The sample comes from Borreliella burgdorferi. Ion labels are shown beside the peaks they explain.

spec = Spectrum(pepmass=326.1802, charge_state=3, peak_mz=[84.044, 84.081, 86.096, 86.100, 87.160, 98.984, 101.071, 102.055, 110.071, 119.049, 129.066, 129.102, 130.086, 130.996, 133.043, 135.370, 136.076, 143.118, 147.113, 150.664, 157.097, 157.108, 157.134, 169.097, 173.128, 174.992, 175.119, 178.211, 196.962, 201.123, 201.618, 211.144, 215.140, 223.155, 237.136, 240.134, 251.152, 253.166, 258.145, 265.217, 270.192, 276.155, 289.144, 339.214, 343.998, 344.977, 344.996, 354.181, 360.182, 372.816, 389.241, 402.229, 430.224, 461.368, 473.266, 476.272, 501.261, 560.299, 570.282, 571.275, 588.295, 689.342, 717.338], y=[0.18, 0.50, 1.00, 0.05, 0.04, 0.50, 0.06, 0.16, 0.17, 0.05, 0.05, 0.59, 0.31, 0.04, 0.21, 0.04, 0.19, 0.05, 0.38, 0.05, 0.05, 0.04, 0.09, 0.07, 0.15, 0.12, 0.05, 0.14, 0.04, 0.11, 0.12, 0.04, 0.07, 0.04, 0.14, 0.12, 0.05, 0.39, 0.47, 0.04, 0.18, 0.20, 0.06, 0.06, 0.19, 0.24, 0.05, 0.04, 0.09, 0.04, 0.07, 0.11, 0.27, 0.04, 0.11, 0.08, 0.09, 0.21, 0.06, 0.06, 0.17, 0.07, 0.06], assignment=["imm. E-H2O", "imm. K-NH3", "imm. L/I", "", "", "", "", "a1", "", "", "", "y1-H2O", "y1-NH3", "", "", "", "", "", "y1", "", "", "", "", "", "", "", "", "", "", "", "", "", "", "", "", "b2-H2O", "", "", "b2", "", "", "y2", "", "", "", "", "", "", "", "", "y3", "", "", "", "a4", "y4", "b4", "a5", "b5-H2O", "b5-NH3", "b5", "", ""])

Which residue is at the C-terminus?
Lysine, symbol K.

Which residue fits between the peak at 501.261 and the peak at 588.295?
Subtraction gives 87.034, which matches the residue mass of serine (S) (87.032).

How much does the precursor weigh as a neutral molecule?
Subtract 1.00728 from the m/z and multiply the result by 3: 975.519 Da.

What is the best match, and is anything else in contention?
EKKN[Deamidated]SLEK [high, 99%]

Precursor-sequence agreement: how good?
The calculated value is m/z 326.1818, and the resulting error is -5.0 ppm.

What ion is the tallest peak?
Identity of m/z 86.096: imm. L/I - the immonium ion of leucine or isoleucine.